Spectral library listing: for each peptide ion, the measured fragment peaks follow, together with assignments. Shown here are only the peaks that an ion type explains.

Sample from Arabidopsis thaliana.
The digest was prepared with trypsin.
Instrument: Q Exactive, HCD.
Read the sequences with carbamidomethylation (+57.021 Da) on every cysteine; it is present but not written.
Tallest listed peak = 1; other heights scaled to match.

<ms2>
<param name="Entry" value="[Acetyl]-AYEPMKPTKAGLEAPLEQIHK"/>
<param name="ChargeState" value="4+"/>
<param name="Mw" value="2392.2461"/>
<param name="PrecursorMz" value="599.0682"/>
<mz_values>266.162 277.118 284.173 406.161 432.751 525.316 636.345 767.442 816.458 864.495 935.535 1064.575</mz_values>
<intensity_values>0.19 0.64 0.49 0.16 0.60 0.14 0.26 0.38 0.38 1.00 0.30 0.12</intensity_values>
<ann>"y2-H2O" "b2" "y2" "b3" "y7++" "y4" "y5-H2O" "y6" "y15++" "y7" "y8" "y9"</ann>
</ms2>
Confidence: 0.99